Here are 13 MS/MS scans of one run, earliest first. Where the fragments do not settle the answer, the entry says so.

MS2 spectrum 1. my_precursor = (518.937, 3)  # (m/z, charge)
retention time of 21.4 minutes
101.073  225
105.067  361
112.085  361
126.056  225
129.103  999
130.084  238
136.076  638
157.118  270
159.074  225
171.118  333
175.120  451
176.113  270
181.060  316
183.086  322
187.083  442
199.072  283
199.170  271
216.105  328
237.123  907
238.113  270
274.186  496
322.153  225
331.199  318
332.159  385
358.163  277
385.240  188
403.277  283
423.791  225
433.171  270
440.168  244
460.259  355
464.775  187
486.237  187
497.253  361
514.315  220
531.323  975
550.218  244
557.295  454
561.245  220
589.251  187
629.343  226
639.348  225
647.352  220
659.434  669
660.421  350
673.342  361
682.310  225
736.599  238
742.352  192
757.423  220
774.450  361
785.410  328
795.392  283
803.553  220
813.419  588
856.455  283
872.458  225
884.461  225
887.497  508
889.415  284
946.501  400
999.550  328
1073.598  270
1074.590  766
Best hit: EATRGLGAGANPEVGR
Confidence in the match: 75%
Fragment ions: y1 (175.120), y4 (460.259), b5-H2O (497.253), y5 (557.295), b9 (813.419), b10 (884.461)

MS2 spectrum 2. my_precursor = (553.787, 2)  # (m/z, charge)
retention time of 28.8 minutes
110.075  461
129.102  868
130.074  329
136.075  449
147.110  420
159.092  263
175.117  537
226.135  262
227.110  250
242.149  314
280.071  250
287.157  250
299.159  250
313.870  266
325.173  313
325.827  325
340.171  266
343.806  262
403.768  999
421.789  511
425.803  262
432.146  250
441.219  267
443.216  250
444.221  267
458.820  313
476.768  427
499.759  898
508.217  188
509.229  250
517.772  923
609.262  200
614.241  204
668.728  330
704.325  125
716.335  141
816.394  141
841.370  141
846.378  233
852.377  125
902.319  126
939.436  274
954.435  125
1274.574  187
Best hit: unassigned

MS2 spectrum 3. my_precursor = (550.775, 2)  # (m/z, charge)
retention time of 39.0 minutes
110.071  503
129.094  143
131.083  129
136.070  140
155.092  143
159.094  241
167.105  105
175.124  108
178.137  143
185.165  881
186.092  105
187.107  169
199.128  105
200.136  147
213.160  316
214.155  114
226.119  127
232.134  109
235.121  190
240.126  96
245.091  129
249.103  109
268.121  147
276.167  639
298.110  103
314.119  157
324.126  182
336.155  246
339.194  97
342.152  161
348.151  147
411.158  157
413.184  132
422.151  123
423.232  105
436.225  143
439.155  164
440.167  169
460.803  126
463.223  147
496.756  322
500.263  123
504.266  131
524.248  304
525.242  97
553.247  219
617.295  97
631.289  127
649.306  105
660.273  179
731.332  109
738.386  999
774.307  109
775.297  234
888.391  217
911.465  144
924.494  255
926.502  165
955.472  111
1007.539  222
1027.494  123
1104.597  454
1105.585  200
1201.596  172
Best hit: no reliable match

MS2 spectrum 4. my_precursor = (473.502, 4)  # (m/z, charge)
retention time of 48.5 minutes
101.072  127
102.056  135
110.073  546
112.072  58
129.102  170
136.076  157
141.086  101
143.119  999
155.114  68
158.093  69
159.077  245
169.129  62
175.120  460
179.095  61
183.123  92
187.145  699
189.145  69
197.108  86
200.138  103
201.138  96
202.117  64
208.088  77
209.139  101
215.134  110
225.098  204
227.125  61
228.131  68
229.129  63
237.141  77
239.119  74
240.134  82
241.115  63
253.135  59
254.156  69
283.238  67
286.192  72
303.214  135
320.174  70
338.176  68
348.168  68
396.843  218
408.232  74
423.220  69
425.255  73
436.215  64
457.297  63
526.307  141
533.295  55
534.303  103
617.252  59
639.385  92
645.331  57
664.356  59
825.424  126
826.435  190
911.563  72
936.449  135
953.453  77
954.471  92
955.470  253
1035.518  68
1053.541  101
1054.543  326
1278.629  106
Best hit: no confident match

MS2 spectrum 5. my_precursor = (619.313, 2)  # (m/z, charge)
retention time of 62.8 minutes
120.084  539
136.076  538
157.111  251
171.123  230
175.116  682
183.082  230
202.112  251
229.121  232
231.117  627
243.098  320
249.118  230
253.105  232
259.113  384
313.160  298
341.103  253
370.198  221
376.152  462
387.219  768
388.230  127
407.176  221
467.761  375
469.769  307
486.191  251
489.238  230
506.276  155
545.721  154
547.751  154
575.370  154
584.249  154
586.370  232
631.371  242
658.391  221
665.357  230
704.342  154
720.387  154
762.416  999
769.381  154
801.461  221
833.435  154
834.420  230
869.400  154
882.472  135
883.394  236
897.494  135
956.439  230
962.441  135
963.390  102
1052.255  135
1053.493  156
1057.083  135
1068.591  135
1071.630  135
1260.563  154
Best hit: no peptide assigned

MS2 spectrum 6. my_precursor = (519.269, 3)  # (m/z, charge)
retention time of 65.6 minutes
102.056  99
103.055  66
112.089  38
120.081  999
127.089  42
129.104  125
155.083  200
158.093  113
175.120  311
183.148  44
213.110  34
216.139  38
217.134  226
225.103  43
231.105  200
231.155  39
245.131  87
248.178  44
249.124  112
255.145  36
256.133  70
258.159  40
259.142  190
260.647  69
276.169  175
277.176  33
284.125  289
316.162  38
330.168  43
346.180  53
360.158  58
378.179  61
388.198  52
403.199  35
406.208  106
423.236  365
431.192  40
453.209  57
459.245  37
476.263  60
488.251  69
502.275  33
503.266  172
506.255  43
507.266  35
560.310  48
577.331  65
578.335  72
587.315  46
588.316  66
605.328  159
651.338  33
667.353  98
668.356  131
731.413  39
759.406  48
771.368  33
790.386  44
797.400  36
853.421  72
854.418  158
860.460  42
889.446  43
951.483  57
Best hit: not identified
Several fragments fit a peptide of similar m/z: KFTEVPGEFPFTR (3+, m/z 518.94): y1 (175.120), b2 (276.169), y3 (423.236), b5 (605.328), y5 (667.353), b7 (759.406), y7 (853.421)

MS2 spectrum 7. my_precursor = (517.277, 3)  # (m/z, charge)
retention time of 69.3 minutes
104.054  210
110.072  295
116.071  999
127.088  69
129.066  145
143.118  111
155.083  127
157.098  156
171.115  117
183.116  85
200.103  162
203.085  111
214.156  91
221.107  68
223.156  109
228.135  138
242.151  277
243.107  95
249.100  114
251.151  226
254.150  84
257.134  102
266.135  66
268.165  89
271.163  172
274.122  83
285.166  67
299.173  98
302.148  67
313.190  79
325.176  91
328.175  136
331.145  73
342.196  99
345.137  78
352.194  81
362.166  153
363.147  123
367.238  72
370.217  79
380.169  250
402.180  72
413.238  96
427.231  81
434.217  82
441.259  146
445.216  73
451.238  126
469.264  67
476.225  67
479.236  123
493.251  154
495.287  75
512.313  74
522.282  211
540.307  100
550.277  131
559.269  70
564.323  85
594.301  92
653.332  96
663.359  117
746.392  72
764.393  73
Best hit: AGIVGAAMAVNQHLTP
Confidence in the match: 35%
Fragment ions: Imm-M (104.054), Imm-H (110.072), y1 (116.071), b2 (129.066), int GAA (200.103), a3 (214.156), int VGA (228.135), b3 (242.151), int AAM (274.122), int VGAA (299.173), int GAAM (331.145), int NQH (380.169), int VNQH (479.236), int NQHL (493.251), b7 (540.307), b8-H2O (653.332)

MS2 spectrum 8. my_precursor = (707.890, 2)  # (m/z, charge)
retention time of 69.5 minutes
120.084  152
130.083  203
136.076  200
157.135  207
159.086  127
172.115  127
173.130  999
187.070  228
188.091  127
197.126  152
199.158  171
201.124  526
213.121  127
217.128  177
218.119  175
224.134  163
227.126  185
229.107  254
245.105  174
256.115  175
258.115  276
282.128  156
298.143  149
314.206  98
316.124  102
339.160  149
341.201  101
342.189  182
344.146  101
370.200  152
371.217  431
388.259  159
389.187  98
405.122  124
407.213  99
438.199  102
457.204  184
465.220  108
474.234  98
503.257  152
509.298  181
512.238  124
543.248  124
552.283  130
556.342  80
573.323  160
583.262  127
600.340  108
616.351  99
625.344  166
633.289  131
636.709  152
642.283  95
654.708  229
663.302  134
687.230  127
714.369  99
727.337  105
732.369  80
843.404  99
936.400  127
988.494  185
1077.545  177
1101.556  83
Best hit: SIILDAADEVQIK
Confidence in the match: 35%
Fragment ions: a2 (173.130), b2 (201.124), b3 (314.206), y3 (388.259), y6-NH3 (714.369), y9 (988.494)

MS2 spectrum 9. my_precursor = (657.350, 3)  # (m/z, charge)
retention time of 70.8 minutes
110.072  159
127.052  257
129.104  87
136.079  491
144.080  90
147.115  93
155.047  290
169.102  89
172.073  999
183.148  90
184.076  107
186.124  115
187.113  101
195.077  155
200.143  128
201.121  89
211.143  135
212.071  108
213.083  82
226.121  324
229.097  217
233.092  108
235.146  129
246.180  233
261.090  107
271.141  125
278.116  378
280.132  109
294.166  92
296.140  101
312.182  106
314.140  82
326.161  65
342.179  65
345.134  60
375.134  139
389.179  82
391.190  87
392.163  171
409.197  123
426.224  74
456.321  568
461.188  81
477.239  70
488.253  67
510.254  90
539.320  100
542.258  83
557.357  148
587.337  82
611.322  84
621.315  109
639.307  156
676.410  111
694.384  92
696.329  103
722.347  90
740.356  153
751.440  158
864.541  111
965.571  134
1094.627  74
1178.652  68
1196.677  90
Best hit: no reliable match

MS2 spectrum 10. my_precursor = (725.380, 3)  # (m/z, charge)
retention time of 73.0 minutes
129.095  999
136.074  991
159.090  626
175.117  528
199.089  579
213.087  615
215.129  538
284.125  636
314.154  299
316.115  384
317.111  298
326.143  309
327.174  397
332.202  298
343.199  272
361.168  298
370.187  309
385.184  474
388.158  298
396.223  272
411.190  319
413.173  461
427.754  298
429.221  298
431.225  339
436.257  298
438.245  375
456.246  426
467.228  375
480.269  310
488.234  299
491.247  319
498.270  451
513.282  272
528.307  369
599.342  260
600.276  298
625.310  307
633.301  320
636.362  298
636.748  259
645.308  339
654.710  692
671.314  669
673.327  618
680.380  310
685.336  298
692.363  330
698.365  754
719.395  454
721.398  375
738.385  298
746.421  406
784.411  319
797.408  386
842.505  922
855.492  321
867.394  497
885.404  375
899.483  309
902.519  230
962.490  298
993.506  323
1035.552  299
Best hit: no confident match

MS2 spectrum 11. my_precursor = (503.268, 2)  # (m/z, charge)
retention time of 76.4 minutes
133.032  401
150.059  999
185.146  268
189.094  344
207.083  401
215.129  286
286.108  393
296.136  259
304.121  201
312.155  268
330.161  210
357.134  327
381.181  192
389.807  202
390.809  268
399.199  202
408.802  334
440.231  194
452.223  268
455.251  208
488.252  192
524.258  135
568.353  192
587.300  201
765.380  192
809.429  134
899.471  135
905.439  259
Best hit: VSSELAVLGM
Confidence in the match: 80%
Fragment ions: y1 (150.059), y2 (207.083), b6 (587.300)

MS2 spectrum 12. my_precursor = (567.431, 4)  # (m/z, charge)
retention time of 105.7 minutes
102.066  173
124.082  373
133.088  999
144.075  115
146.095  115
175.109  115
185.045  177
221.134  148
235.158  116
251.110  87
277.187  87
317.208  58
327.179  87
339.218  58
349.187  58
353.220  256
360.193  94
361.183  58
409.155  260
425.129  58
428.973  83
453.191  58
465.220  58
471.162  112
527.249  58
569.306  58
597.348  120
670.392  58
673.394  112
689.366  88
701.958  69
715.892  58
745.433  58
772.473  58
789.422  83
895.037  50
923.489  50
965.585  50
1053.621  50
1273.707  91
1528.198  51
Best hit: not identified

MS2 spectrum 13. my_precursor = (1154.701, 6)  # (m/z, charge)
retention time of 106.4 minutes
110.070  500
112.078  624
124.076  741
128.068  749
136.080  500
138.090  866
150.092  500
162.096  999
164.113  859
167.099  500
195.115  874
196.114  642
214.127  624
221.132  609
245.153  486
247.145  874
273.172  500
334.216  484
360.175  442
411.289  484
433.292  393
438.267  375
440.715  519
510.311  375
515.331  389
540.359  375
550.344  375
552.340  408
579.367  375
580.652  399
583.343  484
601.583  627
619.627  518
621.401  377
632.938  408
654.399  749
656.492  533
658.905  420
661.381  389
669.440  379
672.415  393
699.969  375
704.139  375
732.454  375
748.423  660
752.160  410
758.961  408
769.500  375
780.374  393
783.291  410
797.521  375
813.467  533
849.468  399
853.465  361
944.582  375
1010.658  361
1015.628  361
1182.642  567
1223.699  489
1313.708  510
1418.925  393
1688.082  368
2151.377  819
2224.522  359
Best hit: no reliable match

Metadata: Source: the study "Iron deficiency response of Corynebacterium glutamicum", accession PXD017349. Sample from Corynebacterium glutamicum ATCC 13032. Cells disrupted by bead beating; soluble proteins digested in solution with trypsin; ultrafiltered through a 10 kDa filter; nanoLC-MS/MS shotgun (DDA) and SWATH-MS on a TripleTOF 6600. Sample conditions: strain: ATCC 13032; genotype: wild type; material: cells; medium: glucose minimal medium; time: late exponential phase; treatment: regular iron; dose: 36 µM iron. Enzyme: trypsin. Spectra from TripleTOF 6600.